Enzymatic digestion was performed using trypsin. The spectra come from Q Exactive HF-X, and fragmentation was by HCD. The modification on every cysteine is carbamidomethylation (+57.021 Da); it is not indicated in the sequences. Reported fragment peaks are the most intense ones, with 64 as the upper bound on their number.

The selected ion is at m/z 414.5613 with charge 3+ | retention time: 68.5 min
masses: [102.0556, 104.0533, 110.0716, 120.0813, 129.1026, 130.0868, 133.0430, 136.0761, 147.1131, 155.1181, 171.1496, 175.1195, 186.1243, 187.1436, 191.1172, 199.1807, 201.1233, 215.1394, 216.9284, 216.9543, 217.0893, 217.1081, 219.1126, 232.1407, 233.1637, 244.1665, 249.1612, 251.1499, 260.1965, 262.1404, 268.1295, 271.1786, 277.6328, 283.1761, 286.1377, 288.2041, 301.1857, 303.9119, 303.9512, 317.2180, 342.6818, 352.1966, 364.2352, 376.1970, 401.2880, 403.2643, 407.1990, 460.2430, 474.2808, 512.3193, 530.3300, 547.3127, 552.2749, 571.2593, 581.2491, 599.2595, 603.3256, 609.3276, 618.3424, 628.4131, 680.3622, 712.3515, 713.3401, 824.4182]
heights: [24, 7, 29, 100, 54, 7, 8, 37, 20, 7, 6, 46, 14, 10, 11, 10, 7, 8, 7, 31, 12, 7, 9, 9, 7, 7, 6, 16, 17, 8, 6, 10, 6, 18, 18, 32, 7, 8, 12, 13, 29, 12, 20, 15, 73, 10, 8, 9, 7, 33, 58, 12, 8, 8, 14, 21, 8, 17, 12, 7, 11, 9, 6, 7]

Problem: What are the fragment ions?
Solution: 175.12 -> y1 | 288.20 -> y2 | 401.29 -> y3 | 530.33 -> y4 | 215.14 -> b2 | 352.20 -> b3 | 599.26 -> b5 | 712.35 -> b6 | 271.18 -> y2-NH3 | 512.32 -> y4-H2O | 581.25 -> b5-H2O | 187.14 -> a2 | 102.06 -> Imm-E | 110.07 -> Imm-H | 133.04 -> Imm-C(cam)

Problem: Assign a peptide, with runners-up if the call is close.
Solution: TLHSCLELLR
Match confidence: very strong, 99%